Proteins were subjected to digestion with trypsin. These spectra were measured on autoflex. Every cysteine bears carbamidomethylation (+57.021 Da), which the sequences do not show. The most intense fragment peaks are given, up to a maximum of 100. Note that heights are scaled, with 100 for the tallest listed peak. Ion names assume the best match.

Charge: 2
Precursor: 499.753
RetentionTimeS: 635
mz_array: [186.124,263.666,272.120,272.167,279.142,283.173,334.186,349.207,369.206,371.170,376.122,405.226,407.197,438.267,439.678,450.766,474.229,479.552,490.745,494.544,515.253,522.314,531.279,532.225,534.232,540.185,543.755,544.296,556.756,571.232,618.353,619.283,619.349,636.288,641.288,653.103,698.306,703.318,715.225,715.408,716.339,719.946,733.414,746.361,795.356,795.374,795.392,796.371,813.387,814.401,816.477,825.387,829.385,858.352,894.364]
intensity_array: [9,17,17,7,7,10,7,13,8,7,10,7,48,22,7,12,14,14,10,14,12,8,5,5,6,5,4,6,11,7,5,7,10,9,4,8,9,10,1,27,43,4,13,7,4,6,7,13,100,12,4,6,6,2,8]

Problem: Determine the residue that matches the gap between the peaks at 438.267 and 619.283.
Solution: Peak-to-peak difference 181.016; matches threonine (T) with phosphorylation, residue mass 181.014.

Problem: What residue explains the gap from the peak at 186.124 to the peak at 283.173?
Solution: The difference is 97.049, which corresponds to proline (P), residue mass 97.053.

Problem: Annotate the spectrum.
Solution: 813.387 y7 | 407.197 y7²⁺ | 716.339 y6 | 715.408 y7-H3PO4 | 438.267 y4 | 272.120 b5-H2O²⁺ | 796.371 y7-NH3 | 450.766 precursor-H3PO4²⁺ | 283.173 b3 | 490.745 precursor-H2O²⁺ | 186.124 b2 | 619.283 y5 | 795.374 y7-H2O | 618.353 y6-H3PO4

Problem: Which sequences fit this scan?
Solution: GKPPT[Phospho]PPPK
Chance of being right: 0.95

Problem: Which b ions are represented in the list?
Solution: b2 and b3.

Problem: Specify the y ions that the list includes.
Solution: y4, y5, y6 and y7.

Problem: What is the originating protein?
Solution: Pleckstrin homology domain-containing family O member 2 (PLEKHO2, Q8TD55), residues 307 to 315.

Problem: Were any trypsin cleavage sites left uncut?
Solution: None were missed.